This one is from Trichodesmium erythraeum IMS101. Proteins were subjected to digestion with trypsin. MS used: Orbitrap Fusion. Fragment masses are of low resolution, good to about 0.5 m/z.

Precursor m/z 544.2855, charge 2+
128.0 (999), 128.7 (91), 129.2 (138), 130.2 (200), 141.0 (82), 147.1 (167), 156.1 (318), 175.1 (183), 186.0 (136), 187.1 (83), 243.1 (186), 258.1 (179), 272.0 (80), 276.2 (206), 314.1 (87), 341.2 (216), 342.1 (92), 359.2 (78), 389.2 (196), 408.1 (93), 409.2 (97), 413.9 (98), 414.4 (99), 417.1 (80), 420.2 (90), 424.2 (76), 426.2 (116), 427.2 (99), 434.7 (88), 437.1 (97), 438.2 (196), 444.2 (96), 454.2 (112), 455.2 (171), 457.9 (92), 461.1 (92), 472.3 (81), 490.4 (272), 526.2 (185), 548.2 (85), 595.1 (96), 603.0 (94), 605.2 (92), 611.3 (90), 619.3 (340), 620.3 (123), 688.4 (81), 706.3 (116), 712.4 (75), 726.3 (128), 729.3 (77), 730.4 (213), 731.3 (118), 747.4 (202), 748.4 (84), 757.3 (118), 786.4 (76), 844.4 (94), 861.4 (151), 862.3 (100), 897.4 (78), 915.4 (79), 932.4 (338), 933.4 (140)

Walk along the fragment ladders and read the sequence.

The precursor sits at m/z 544.2855 with charge 2+, so the neutral mass is 1086.556 Da.

y-ion ladder, read starting at the C-terminus, from H2O plus a proton (19.018):
y1 147.1: +128.1 = K/Q
y2 276.2: +129.1 = E
y3 389.2: +113.0 = L/I
y4 490.4: +101.2 = T
y5 619.3: +128.9 = E
y6 747.4: +128.1 = K/Q
y7 861.4: +114.0 = N
y8 932.4: +71.0 = A
Spacing between the final y ion and MH+: 155.2 = a gap of unknown composition

Take a proton (1.007) as the start and read the b series from the N-terminus:
b? 156.1: +155.1 = a gap of unknown composition
b? 341.2: +185.1 = tentatively A + N, or G + K/Q, order unknown

Combined: <gap 155.1>AN(K/Q)ETLE(K/Q). These steps give only the mass of each gap. Read L as L or I.

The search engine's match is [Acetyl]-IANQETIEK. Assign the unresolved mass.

Gap 155.1 -> [Acetyl]-I (155.095)
Calculated mass 1086.556 Da; observed 1086.556 Da.

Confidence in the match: very strong
Peak identities: {"a1": 128.0, "y1": 147.1, "b1": 156.1, "y2-H2O": 258.1, "y2": 276.2, "b3": 341.2, "y3": 389.2, "y4-H2O": 472.3, "y4": 490.4, "y5": 619.3, "y5 isotope": 620.3, "y6-H2O": 729.3, "y6-NH3": 730.4, "y6-NH3 isotope": 731.3, "y6": 747.4, "y6 isotope": 748.4, "y7-NH3": 844.4, "y7": 861.4, "y7 isotope": 862.3, "y8-NH3": 915.4, "y8": 932.4, "y8 isotope": 933.4}